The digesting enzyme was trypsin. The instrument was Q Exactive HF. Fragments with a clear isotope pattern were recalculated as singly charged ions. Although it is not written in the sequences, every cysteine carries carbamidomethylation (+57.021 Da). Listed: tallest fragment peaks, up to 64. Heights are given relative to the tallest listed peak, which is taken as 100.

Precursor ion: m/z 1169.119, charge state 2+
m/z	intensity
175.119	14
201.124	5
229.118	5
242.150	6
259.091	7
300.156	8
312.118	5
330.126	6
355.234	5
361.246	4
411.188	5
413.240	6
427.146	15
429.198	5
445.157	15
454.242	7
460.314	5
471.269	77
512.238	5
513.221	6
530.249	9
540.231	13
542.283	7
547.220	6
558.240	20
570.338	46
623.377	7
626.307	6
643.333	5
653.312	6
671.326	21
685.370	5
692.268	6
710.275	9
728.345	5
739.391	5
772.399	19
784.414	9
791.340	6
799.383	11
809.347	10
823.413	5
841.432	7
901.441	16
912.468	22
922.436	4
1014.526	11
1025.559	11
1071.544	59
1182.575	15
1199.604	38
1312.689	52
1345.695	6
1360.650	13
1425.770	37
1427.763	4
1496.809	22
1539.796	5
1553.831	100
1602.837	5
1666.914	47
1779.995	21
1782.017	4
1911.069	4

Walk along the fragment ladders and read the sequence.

The precursor at m/z 1169.119 with charge 2+ has a neutral mass of 2336.223 Da.

Beginning at water plus a proton (19.018), read the y ions from the C-terminus:
y1 175.119: +156.101 = R
y 471.269: +296.150 = residues not identified by this step
y 570.338: +99.069 = V
y 685.370: +115.032 = D
y 772.399: +87.029 = S
y 901.441: +129.042 = E
y 1014.526: +113.085 = L/I
y 1071.544: +57.018 = G
y 1199.604: +128.060 = Q
y 1312.689: +113.085 = L/I
y 1425.770: +113.081 = L/I
y 1496.809: +71.039 = A
y 1553.831: +57.022 = G
y 1666.914: +113.083 = L/I
y 1779.995: +113.081 = L/I
Gap between the last y ion and the whole peptide (MH+): 557.24 = residues not identified by this step

b series, read from the N-terminus, beginning at a proton (1.007):
b2 259.091: +258.084 = possibly E + E
b3 330.126: +71.035 = A
b4 445.157: +115.031 = D
b5 558.240: +113.083 = L/I
b6 671.326: +113.086 = L/I
b7 784.414: +113.088 = L/I
b8 841.432: +57.018 = G
b9 912.468: +71.036 = A
b10 1025.559: +113.091 = L/I

From these steps alone: (258.084 Da)ADLLLGALLQGLESDV(296.150 Da)R. Any L could be I.

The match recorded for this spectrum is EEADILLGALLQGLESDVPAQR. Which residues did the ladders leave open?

258.084 = EE (calculated 258.085)
296.150 = PAQ (calculated 296.148)
Total: 2336.222 Da calculated, 2336.223 Da from the precursor.

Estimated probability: 99%
Peak annotations: {"175.119": "y1", "201.124": "int. DI-CO", "229.118": "int. DI", "242.150": "int. LQ", "259.091": "b2", "300.156": "int. ADI", "312.118": "b3-H2O", "330.126": "b3", "355.234": "int. LLQ", "413.240": "int. ADIL", "427.146": "b4-H2O", "429.198": "int. EADI", "445.157": "b4", "454.242": "y4-NH3", "471.269": "y4", "530.249": "a5", "540.231": "b5-H2O", "558.240": "b5", "570.338": "y5", "643.333": "a6", "653.312": "b6-H2O", "671.326": "b6", "685.370": "y6", "772.399": "y7", "784.414": "b7", "823.413": "b8-H2O", "841.432": "b8", "901.441": "y8", "912.468": "b9", "1014.526": "y9", "1025.559": "b10", "1071.544": "y10", "1182.575": "y11-NH3", "1199.604": "y11", "1312.689": "y12", "1425.770": "y13", "1496.809": "y14", "1553.831": "y15", "1666.914": "y16", "1779.995": "y17"}